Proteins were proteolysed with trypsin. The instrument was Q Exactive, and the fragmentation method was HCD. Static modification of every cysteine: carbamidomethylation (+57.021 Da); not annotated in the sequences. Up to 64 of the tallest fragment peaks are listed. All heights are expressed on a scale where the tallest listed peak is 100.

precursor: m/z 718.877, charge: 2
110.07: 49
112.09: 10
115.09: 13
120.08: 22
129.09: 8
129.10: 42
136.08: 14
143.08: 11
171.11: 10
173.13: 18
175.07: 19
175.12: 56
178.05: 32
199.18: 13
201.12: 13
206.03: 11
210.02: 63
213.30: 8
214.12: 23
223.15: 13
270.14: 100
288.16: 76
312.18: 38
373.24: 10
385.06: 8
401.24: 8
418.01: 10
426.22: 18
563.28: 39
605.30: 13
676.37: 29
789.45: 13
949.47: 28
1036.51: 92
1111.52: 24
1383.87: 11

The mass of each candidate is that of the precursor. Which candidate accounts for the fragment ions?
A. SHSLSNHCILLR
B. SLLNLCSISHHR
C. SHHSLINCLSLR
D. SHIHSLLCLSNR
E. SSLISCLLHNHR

The answer is E.

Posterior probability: 0.99
Matched peaks:
110.07  immonium H
112.09  immonium R-NH3
173.13  SL-CO internal
175.07  b2+
175.12  y1+
201.12  SL internal
270.14  b3-H2O+
288.16  b3+
312.18  y2+
373.24  a4+
401.24  b4+
426.22  y3+
563.28  y4+
676.37  y5+
789.45  y6+
949.47  y7+
1036.51  y8+